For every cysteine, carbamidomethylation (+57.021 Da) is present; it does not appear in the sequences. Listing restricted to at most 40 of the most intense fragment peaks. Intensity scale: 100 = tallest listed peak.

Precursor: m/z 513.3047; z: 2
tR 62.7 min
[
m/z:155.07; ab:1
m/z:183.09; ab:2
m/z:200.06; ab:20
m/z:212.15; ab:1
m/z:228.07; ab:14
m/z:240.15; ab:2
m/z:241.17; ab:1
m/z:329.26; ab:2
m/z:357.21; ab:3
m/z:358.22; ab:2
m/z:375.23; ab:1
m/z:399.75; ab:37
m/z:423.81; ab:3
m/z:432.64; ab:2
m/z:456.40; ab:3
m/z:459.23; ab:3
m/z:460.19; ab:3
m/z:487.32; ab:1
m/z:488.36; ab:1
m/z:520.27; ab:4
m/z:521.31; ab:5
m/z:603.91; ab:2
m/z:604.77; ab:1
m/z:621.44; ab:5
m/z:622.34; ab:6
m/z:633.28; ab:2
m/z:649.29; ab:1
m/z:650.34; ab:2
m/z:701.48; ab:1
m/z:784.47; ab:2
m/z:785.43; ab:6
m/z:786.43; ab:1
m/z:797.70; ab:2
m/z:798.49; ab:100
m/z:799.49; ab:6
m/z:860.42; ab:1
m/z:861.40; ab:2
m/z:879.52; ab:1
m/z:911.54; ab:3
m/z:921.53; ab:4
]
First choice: NLPNVELVK 0.98
Modifications: none
Formula: C46H80N12O14
Calculated mass: 1024.5917 Da
Mass error: +3.1 ppm
Share of listed intensity explained: 74%
Bonds covered: 2 of 8
Protein match: Large ribosomal subunit protein uL4 (rplD, Q601L4)
Peak labels:
ion	m/z
a(2)	200.06
b(2)	228.07
y(7)²⁺	399.75
y(8)²⁺	456.40
b(5)-H2O	520.27
b(5)-NH3	521.31
y(7)	798.49
y(7) M+1	799.49
y(8)	911.54

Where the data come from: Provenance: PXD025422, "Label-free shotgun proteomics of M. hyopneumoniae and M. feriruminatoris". Organisms in this study: Mesomycoplasma hyopneumoniae 232 and Mycoplasma feriruminatoris. Sample details: strain: 232; material: cells; medium: Hayflick medium without glucose with 0.5% sodium pyruvate; time: 48 h growth. The proteins were cleaved with trypsin. The peptide ions were fragmented by CID; the mass spectrometer was LTQ Orbitrap Velos. MS2 resolution: low (0.5 m/z tolerance).